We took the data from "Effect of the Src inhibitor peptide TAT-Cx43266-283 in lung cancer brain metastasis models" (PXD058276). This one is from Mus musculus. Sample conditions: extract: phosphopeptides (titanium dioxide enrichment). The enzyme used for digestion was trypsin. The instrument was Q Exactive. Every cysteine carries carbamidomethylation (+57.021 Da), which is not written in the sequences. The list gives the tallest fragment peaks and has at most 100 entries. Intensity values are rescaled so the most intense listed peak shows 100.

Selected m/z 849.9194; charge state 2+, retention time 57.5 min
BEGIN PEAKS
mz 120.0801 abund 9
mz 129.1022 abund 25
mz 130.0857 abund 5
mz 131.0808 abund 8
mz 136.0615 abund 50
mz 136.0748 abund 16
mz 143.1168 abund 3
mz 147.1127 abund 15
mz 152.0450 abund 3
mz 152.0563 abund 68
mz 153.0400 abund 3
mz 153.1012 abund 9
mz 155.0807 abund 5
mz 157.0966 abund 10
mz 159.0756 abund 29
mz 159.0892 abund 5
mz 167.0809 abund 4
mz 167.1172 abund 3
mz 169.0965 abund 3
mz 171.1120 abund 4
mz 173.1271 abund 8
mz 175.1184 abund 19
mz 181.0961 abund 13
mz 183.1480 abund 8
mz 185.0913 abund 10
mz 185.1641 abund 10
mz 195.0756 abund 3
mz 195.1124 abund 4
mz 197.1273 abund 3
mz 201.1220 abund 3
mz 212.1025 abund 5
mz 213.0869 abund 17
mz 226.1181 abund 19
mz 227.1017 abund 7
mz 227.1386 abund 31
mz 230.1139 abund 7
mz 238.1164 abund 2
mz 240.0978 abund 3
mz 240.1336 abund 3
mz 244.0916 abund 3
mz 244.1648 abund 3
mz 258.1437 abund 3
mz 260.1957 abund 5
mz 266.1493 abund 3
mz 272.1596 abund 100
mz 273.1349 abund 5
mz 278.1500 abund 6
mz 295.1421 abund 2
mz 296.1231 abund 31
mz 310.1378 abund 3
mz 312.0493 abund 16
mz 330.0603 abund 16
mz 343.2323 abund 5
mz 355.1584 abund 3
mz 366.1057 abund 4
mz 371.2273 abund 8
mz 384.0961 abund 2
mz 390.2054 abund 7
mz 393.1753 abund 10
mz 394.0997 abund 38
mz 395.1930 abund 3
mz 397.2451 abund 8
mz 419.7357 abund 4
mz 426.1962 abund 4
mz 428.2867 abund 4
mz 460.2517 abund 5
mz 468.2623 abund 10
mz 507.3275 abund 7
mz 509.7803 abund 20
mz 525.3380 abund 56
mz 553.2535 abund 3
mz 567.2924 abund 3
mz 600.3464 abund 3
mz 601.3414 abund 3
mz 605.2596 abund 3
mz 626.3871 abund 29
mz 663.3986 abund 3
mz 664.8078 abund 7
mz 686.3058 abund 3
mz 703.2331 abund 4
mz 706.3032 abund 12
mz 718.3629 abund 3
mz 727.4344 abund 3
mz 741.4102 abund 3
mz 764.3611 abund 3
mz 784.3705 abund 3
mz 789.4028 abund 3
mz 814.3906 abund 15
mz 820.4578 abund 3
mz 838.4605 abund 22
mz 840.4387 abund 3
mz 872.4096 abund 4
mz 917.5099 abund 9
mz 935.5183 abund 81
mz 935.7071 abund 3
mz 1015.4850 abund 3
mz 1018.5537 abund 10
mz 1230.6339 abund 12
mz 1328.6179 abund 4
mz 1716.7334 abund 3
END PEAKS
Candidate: SALVPDT[Phospho]PPDTPPALK (confidence 99%)
Modifications: phosphorylation on T7
Chemical formula: C73H120N17O27P
Calculated mass: 1697.8277 Da
Matched intensity: 51%
Cleavages seen: 11 of 15
Source protein: MAP7 domain-containing protein 1 (Map7d1, A2AJI0)
Protein's organism: Mus musculus
Specificity: one end was not made by the enzyme
Assigned peaks: y1-H2O at 129.1022, y1-NH3 at 130.0857, a2 at 131.0808, y1 at 147.1127, b2 at 159.0756, int(PP-CO) at 167.1172, int(PA) at 169.0965, int(PD-CO) at 185.0913, int(PP) at 195.1124, int(VP) at 197.1273, int(PD) at 213.0869, a3 at 244.1648, y2 at 260.1957, int(PPA) at 266.1493, b3 at 272.1596, int(PPD) at 310.1378, a4 at 343.2323, b4 at 371.2273, int(PDT[Phospho]) at 394.0997, y8(2+) at 419.7357, y4 at 428.2867, y9(2+) at 468.2623, y10-H3PO4(2+) at 509.7803, y5 at 525.3380, y11-H3PO4(2+) at 567.2924, y6 at 626.3871, y12(2+) at 664.8078, int(PDT[Phospho]PPD) at 703.2331, y7 at 741.4102, y8-H2O at 820.4578, y8 at 838.4605, y9-H2O at 917.5099, y9 at 935.5183, y10-H3PO4 at 1018.5537, y12-H3PO4 at 1230.6339, y12 at 1328.6179